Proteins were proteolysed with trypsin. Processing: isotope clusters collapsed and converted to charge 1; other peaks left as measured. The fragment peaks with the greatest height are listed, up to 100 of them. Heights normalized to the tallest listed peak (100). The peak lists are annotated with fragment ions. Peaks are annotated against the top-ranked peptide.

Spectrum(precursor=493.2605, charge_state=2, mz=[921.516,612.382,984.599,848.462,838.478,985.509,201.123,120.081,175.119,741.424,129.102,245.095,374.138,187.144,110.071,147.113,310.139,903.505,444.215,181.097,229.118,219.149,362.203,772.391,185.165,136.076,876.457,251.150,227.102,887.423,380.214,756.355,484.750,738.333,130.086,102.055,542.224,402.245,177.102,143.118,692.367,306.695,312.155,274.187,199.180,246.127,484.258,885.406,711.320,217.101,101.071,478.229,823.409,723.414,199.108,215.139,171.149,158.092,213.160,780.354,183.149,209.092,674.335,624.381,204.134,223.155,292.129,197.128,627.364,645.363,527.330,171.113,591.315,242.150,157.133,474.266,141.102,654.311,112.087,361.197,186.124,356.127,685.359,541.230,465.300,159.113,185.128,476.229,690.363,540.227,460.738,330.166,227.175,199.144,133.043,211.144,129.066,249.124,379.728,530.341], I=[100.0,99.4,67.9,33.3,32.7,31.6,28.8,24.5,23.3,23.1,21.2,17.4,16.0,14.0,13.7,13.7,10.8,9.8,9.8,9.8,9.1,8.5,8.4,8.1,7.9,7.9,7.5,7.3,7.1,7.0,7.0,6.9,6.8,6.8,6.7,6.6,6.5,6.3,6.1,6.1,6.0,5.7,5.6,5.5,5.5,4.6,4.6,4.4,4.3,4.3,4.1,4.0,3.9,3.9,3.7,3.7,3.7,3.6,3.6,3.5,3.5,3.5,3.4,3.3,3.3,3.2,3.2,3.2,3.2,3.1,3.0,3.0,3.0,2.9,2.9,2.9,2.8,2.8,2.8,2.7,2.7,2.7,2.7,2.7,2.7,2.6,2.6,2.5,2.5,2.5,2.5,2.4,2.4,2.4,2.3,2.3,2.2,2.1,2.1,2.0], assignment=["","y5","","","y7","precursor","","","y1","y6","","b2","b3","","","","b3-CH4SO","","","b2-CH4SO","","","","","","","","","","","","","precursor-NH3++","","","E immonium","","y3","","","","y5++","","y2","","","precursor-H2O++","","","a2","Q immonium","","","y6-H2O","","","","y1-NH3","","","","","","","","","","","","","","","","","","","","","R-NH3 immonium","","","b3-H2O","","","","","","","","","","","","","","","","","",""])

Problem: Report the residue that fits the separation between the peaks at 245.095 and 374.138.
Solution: Peak-to-peak difference 129.043; matches glutamate (E), residue mass 129.043.

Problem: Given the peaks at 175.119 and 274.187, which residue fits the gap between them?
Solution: Peak-to-peak difference 99.068; matches valine (V), residue mass 99.068.

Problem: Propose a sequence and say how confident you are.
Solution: M[Oxidation]PEPIQVR, 99%